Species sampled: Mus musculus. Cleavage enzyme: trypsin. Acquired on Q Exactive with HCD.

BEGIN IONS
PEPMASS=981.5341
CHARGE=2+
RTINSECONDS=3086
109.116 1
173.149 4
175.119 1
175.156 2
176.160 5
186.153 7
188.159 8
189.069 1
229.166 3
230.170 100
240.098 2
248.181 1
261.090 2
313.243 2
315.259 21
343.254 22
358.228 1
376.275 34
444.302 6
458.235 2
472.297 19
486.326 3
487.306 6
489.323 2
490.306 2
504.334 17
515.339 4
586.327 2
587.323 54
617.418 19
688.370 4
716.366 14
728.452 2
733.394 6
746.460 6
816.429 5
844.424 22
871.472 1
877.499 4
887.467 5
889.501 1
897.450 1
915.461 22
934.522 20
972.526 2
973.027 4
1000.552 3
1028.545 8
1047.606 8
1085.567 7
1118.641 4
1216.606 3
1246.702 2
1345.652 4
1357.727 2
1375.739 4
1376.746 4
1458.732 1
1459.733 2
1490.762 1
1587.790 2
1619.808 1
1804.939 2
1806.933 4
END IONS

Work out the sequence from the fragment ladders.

Given a precursor m/z of 981.5341 and a charge of 2+, the neutral mass equals 1961.054 Da.

y ladder from the C-terminus, baseline water + proton = 19.018:
y1 376.275: +357.257 = K(+229.16)
y2 504.334: +128.059 = Q
y3 617.418: +113.084 = L/I
y4 746.460: +129.042 = a gap consistent with E
y5 877.499: +131.039 = M
y6 934.522: +57.023 = G
y7 1047.606: +113.084 = L/I
y8 1118.641: +71.035 = A
y9 1246.702: +128.061 = Q
y10 1375.739: +129.037 = E
y11 1490.762: +115.023 = D
y12 1619.808: +129.046 = E
From the last y ion to the whole peptide (MH+): 342.25 = L/I with the terminal +229.16

The b ions, taken from the N-terminus, build up from a proton (1.007):
b1 343.254: +342.247 = L/I with the terminal +229.16
b2 472.297: +129.043 = E
b3 587.323: +115.026 = D
b4 716.366: +129.043 = E
b5 844.424: +128.058 = Q
b6 915.461: +71.037 = A
b7 1028.545: +113.084 = L/I
b8 1085.567: +57.022 = G
b9 1216.606: +131.039 = M
b10 1345.652: +129.046 = a gap consistent with E
b11 1458.732: +113.080 = L/I
Last b -> MH+ - H2O (whole peptide): 485.32 = a gap that could be K(+229.16) + Q

These steps get as far as [TMT6plex]-LEDEQALGM(129.046 Da)LQK[TMT6plex], leaving the gaps open. Any L could be I.

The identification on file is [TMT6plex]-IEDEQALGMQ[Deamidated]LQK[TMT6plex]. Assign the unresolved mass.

- Q[Deamidated]: calculated 129.043, observed 129.046
Whole peptide: calculated 1961.055 Da, measured 1961.054.

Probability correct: 0.99
Explained peaks: 189.069 internal GM | 230.170 intact tag | 261.090 internal MQ[Deamidated] | 315.259 a1 | 343.254 b1 | 376.275 y1 | 444.302 a2 | 472.297 b2 | 486.326 y2-H2O | 487.306 y2-NH3 | 504.334 y2 | 587.323 b3 | 617.418 y3 | 688.370 y10++ | 716.366 b4 | 728.452 y4-H2O | 746.460 y4 | 816.429 a5 | 844.424 b5 | 877.499 y5 | 887.467 a6 | 897.450 b6-H2O | 915.461 b6 | 934.522 y6 | 972.526 parent-H2O++ | 973.027 parent-NH3++ | 1000.552 a7 | 1028.545 b7 | 1047.606 y7 | 1085.567 b8 | 1118.641 y8 | 1216.606 b9 | 1246.702 y9 | 1345.652 b10 | 1357.727 y10-H2O | 1375.739 y10 | 1376.746 y10 isotope | 1458.732 b11 | 1459.733 b11 isotope | 1490.762 y11 | 1619.808 y12